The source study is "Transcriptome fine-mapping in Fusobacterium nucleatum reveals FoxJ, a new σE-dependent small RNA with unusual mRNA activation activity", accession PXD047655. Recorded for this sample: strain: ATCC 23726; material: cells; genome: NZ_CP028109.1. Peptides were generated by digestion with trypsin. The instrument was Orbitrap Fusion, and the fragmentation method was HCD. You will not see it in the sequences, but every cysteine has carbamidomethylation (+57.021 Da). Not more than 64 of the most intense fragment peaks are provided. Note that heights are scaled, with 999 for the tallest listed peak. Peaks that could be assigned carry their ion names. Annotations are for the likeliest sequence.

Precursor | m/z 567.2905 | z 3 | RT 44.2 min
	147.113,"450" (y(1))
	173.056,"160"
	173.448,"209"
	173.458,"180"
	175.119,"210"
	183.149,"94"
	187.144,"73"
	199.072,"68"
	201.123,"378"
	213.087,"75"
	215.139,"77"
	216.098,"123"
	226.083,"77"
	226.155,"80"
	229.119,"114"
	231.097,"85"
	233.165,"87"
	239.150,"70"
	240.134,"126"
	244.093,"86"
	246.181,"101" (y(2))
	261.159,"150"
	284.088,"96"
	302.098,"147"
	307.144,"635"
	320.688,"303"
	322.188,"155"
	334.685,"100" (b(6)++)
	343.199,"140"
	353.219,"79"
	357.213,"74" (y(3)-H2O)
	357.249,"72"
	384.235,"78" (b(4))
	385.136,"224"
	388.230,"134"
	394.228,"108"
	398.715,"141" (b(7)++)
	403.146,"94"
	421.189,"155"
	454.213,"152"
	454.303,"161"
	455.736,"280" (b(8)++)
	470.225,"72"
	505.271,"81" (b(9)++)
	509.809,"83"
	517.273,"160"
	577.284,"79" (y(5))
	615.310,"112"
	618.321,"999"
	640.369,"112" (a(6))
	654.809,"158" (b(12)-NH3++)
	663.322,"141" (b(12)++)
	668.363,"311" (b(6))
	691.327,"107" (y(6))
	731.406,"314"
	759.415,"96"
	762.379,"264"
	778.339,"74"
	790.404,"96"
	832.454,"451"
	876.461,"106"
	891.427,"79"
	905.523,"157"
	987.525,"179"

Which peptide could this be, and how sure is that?
GGIRFHQNVNSDEVK (high, 99%)

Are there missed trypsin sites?
Uncut after R4; total 1.

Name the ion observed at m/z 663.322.
At m/z 663.322 the ion is b(12)++, which denotes the first 12 residues (GGIRFHQNVNSD), charge 2+.

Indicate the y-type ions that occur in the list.
y1, y2, y5 and y6.